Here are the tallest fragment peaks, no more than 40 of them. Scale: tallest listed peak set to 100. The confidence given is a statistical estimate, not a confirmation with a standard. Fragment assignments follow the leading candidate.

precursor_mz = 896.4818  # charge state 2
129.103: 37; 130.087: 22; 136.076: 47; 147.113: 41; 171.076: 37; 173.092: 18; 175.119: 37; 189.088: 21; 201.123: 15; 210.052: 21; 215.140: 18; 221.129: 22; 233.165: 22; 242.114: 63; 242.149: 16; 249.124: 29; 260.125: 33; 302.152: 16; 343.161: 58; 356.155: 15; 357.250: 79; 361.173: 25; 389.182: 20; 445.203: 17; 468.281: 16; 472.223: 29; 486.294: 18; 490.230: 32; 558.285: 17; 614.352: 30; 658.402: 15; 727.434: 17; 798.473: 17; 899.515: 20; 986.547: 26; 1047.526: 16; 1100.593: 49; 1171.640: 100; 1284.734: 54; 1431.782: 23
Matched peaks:
147.113 y1
357.250 y3
486.294 y4
614.352 y5
727.434 y6
798.473 y7
899.515 y8
986.547 y9
1100.593 y10
1171.640 y11
1284.734 y12
1431.782 y13
189.088 b2
260.125 b3
361.173 b4
129.103 y1-H2O
130.087 y1-NH3
468.281 y4-H2O
171.076 b2-H2O
242.114 b3-H2O
343.161 b4-H2O
490.230 b5-H2O
1047.526 b11-H2O
173.092 AT internal
221.129 TF-CO internal
242.149 IQ internal
249.124 TF internal
Peptide call: TSATFIANSTAIQEPLK (99%)
Molecular formula: C79H130N20O27
Calculated monoisotopic mass: 1790.9414 Da
Matched intensity: 76%
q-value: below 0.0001
Protein's organism: Caenorhabditis elegans
Observed mass: 1790.949 Da
Order taken from the database: T1-S2, P15-L16

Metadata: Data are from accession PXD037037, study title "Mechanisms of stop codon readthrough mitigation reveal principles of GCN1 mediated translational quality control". Species listed for the study: Caenorhabditis elegans and Homo sapiens. Enzyme used for proteolysis: trypsin. Which instrument and fragmentation? Q Exactive HF and HCD.